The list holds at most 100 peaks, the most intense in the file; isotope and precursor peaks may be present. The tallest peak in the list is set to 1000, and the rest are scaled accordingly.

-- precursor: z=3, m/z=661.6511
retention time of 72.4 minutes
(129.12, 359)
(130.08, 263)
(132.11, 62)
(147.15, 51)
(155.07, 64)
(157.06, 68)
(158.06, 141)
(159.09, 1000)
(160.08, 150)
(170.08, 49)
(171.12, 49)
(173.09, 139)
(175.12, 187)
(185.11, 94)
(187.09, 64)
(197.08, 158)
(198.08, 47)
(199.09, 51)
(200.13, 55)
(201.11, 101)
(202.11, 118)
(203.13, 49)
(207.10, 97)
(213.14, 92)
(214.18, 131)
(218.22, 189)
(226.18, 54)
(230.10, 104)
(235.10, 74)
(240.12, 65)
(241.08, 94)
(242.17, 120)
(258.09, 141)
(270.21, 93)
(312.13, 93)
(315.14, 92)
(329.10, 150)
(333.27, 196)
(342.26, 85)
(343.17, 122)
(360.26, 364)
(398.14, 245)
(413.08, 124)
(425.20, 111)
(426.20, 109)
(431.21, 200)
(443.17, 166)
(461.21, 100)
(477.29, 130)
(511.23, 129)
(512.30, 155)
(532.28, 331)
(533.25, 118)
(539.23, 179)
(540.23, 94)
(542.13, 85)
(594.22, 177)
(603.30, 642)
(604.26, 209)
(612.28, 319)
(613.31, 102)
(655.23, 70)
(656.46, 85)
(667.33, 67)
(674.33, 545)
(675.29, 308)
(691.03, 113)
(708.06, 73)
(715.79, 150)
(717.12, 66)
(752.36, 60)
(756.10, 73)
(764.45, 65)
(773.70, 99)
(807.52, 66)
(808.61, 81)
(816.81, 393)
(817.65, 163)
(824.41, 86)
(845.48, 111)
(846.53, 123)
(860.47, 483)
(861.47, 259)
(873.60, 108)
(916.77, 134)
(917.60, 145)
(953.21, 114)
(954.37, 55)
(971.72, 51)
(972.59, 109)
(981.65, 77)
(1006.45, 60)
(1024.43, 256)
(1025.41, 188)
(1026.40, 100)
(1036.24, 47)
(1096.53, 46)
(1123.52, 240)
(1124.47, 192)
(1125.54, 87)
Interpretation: EMHLTPDEAVWAATAGGAR
Confidence in the match: 99%
Runners-up: none
Modified residues: none; Elemental formula: C85H131N25O28S; Calculated mass: 1981.9316 Da; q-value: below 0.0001
Assignments:
175.12 y1 +R
360.26 y4 +GGA
431.21 y5 +A
532.28 y6 +T
603.30 y7 +A
674.33 y8 +A
860.47 y9 +W
398.14 b3 +EMH
511.23 b4 +L
612.28 b5 +T
824.41 b7 +PD
477.29 b8(2+) +E
1024.43 b9 +A
1123.52 b10 +V
655.23 b11(2+) +W
691.03 b12(2+) +A
157.06 y1-H2O
158.06 y1-NH3
343.17 y4-NH3
594.22 b5-H2O
1006.45 b9-H2O
159.09 immonium W
533.25 y6+i
604.26 y7+i
613.31 b5+i
675.29 y8+i
861.47 y9+i
1025.41 b9+i
1124.47 b10+i

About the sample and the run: Sample organism: Mycolicibacterium smegmatis. Sample details: material: whole cells; medium: Middlebrook 7H9; time: mid-exponential phase (OD600 0.8); genotype: nagA deletion mutant. The protein sample was treated with trypsin for digestion. Data were collected on Orbitrap Fusion. Expect fragment mass errors of up to 0.5 m/z.